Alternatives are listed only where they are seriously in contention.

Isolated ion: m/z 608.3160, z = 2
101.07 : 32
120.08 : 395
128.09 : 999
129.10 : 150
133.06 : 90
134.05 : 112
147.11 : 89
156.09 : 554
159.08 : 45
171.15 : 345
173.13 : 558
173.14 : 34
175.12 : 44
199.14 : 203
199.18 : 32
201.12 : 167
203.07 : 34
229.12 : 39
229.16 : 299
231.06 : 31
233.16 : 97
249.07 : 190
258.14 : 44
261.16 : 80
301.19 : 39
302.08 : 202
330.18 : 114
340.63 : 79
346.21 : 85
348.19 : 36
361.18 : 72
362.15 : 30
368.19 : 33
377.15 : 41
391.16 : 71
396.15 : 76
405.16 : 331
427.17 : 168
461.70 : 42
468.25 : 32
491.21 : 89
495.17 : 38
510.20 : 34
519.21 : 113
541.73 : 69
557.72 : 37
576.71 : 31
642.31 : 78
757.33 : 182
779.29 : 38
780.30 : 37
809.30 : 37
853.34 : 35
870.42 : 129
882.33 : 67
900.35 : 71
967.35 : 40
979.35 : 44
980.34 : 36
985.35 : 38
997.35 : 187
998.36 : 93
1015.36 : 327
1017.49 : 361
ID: VVFLDSSTGYK (99%)
Molecular formula: C56H86N12O18; Precursor mass error: -0.7 ppm; Share of listed intensity explained: 25%; Source protein: Large ribosomal subunit protein bL31B (rpmE2, A0A3Q8CBD1); Position in protein: 12-22; Taxon: Liquorilactobacillus hordei; Residues whose order the peaks leave open: T8-Y10
Assigned peaks: 147.11 = y1; 468.25 = y4; 642.31 = y6; 757.33 = y7; 870.42 = y8; 1017.49 = y9; 199.14 = b2; 346.21 = b3; 129.10 = y1-H2O; 171.15 = a2; 120.08 = Imm-F

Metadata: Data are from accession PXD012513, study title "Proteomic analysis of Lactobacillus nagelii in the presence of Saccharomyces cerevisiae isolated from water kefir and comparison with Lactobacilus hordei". Protease used: trypsin. The instrument in this experiment was Q Exactive HF; ions were fragmented by HCD.